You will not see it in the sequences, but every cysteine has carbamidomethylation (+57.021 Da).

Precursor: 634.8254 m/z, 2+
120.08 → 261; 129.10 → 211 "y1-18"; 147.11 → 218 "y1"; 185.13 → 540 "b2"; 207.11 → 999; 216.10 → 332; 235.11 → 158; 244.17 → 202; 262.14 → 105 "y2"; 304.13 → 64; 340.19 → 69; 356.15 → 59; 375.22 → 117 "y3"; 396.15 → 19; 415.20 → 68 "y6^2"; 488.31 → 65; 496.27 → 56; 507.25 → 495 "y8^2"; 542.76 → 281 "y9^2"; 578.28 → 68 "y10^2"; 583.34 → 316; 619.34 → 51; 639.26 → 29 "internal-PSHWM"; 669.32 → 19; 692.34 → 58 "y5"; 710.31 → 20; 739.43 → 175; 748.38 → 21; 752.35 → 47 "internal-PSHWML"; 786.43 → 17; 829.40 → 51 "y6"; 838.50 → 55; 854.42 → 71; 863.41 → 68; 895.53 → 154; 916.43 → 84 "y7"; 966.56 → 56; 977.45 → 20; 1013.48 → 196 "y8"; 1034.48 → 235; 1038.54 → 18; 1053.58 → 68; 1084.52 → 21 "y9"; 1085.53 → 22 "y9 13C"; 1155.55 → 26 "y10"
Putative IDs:
#1 LAAPSHWMLDK (99%)
Modified residues: none; Elemental formula: C58H89N15O15S; Calculated monoisotopic mass: 1267.6383 Da; Matched intensity: 42%; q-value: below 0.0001; Species: Caenorhabditis elegans; Measured neutral mass: 1267.636 Da

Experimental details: Species sampled: Caenorhabditis elegans. Sample details: material: whole worms; extract: tryptic digest of worm lysate. Digestion of the proteins employed trypsin. Tandem mass spectra were obtained on Q Exactive.